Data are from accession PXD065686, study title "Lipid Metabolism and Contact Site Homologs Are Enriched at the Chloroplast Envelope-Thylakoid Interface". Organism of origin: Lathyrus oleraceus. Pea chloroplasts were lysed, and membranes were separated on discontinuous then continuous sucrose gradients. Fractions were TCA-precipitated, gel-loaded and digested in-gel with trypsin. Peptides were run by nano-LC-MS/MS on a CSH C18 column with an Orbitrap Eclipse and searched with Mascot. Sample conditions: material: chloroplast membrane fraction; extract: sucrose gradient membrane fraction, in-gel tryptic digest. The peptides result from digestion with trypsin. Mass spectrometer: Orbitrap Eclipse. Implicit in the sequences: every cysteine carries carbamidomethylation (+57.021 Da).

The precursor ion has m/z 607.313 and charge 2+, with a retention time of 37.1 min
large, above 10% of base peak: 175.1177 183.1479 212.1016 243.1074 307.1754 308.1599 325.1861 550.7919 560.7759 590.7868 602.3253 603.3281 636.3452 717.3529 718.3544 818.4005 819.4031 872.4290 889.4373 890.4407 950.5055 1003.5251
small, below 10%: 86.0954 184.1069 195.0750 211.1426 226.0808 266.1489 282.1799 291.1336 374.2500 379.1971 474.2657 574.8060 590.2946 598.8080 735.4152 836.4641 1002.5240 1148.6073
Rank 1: NPLATDQALDR
Confidence in the match: very strong
Lower-ranked matches: none found
Mods: none
Calculated monoisotopic mass: 1212.6099 Da
Explained intensity: 40%
Backbone bonds with an ion: 7 of 10
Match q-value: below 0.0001
Protein: Acyl-activating enzyme 16 (KIW84_071919, A0A9D4ZWQ7)
Assignments:
86.0954  Imm-L/I
175.1177  y1
184.1069  a2
195.0750  b2-NH3
212.1016  b2
282.1799  int. PLA
307.1754  b3-H2O
308.1599  b3-NH3
325.1861  b3
379.1971  b4-NH3
474.2657  y4
598.8080  p-NH3^2+
602.3253  y5
717.3529  y6
818.4005  y7
889.4373  y8
1002.5240  y9